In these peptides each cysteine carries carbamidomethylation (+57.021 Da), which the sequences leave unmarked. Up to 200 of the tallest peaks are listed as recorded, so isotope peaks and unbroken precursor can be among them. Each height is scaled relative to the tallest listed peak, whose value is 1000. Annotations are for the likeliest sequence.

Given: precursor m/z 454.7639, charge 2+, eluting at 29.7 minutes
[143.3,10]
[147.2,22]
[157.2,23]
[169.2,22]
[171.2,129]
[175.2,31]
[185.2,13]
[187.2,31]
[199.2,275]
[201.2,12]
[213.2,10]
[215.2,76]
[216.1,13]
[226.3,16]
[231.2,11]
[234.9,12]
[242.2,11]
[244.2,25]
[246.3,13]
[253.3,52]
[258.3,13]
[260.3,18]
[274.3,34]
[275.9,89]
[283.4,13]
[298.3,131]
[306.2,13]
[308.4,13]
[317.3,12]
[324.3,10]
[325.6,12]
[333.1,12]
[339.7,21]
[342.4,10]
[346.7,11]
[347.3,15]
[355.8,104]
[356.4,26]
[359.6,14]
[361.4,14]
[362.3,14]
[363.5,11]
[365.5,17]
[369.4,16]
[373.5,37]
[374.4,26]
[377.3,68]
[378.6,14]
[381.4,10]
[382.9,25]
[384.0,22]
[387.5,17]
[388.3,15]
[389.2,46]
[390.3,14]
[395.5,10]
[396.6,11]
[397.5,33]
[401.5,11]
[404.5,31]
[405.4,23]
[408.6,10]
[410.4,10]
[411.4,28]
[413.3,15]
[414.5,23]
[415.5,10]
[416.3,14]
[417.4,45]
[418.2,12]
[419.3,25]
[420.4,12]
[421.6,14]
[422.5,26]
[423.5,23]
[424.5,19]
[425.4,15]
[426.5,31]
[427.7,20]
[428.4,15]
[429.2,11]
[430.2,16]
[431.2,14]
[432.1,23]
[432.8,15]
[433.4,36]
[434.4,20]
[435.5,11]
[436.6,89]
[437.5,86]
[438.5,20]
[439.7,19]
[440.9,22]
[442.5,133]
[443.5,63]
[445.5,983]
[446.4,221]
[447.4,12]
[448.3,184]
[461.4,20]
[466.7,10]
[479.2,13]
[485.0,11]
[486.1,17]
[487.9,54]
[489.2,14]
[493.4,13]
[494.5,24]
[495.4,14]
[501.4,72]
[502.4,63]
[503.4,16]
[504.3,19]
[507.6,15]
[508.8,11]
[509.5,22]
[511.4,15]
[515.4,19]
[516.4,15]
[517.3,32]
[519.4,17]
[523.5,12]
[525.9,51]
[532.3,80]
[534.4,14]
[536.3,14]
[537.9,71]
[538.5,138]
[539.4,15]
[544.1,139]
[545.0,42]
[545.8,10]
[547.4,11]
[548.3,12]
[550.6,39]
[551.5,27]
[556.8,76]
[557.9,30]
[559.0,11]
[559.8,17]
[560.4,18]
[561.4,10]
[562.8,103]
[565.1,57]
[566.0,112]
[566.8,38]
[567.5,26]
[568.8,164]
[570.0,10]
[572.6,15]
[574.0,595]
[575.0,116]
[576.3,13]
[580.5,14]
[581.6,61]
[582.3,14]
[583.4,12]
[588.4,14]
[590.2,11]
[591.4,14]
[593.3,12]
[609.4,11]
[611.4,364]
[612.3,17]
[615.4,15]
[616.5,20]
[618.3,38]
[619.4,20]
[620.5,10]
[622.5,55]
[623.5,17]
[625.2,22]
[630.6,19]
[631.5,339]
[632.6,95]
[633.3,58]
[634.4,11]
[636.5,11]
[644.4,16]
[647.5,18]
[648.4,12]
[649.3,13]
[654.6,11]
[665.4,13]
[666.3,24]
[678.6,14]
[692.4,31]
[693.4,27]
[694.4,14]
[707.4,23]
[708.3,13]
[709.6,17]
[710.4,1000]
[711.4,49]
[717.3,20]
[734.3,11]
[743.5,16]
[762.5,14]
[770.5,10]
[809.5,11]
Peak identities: y1-H2O 157.2; a2 171.2; y1 175.2; b2 199.2; b3 298.3; y6 2+ 355.8; y3 377.3; parent-H2O 2+ 445.5; y4 448.3; b4 461.4; b5 532.3; y5 611.4; y5 isotope 612.3; y6-H2O 692.4; y6 710.4; y6 isotope 711.4
Peptide matches: {"VVVYATTR": "99%"}
Modified residues: none | Formula: C41H69N11O12 | Matched intensity: 37% | Backbone bonds with an ion: 5 of 7 | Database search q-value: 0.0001 | Residues whose order the peaks leave open: none

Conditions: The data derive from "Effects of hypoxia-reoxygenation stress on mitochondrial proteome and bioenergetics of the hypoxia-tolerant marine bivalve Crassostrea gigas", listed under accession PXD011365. Source species: Magallana gigas. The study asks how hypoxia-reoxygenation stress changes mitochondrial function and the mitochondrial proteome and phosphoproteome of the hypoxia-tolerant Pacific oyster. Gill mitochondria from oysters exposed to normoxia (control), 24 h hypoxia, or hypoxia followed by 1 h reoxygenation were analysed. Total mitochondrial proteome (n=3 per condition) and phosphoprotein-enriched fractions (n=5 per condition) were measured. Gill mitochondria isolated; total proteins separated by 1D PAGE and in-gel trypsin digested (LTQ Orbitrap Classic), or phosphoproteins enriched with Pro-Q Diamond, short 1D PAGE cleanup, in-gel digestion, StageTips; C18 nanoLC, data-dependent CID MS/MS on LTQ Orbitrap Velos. The sample: material: gill mitochondria; extract: phosphoprotein-enriched mitochondrial proteins. The sample was digested using trypsin. How were the ions fragmented? By CID. Fragment tolerance: 0.5 m/z.